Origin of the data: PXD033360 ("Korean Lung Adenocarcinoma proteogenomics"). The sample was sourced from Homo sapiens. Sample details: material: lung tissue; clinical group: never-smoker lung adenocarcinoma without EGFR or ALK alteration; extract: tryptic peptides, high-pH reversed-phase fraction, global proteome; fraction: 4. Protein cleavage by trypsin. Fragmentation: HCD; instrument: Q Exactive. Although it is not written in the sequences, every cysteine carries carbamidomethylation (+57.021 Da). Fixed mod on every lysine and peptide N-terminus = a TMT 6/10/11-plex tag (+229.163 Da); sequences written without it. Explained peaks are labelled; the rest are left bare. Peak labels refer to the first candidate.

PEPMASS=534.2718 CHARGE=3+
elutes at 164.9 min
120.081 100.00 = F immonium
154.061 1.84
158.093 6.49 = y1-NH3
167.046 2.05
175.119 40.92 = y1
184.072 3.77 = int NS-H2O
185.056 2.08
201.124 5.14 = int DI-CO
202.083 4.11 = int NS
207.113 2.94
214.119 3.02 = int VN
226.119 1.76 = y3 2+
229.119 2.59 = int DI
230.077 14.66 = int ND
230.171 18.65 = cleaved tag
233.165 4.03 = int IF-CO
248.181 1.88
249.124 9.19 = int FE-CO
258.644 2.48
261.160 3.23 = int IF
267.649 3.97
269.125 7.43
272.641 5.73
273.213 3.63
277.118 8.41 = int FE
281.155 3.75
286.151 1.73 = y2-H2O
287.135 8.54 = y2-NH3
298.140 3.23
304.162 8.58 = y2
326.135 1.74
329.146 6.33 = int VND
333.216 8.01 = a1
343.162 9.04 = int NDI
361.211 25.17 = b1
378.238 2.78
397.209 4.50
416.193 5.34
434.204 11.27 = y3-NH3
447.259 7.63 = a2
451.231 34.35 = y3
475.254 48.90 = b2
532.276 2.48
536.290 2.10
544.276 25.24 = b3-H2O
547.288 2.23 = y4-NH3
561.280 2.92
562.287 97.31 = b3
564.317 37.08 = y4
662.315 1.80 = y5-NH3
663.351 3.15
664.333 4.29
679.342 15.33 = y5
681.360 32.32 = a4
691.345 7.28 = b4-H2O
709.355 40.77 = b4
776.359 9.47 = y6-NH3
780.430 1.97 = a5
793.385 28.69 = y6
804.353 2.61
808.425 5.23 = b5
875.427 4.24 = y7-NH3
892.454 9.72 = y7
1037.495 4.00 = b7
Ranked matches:
- MNSFVNDIFER, very strong
Modifications: only the fixed ones; Molecular formula: C68[13C]4H110N17[15N]O21S; Theoretical neutral mass: 1599.7918 Da; Mass error: +1.1 ppm; Intensity explained: 91%; Bonds covered: 10 of 10; Specificity: one end was not made by the enzyme